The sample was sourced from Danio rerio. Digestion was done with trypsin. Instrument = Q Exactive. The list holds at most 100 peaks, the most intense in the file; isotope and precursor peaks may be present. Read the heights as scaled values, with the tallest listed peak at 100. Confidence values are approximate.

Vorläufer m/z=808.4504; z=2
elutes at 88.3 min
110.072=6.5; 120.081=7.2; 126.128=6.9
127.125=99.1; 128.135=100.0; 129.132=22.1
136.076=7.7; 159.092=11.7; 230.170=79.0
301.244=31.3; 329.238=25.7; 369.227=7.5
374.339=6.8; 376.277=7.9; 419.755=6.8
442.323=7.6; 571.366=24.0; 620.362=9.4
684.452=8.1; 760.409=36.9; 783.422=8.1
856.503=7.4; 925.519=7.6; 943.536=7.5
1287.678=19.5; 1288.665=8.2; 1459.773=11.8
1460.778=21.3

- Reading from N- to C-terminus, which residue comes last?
  Arginine, R.

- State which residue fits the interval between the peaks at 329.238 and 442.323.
  The observed gap, 113.085, agrees with the residue mass of leucine or isoleucine (L/I), 113.084.

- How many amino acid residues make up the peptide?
  Its length is 12 residues.

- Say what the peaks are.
  tag reporter	126.128
tag reporter	127.125
tag reporter	128.135
tag reporter	129.132
imm W	159.092
tag ion	230.170
a1	301.244
b1	329.238
b2	442.323
b3	571.366
b4	684.452
y6	760.409
b6	856.503
b7-H2O	925.519
b7	943.536
y11	1287.678

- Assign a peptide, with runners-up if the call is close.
  (+229.16)-VLEIGDSWLQAR (99%)

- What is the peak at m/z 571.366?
  Ion b3 is the peak at m/z 571.366: the first 3 residues (VLE), charge 1+.

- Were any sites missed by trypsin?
  No missed sites.

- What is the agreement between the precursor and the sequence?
  Theoretical m/z 808.4539; mass error -4.3 ppm.

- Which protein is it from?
  Pyruvate kinase (pklr, Q7SXK3), residues 191 to 202.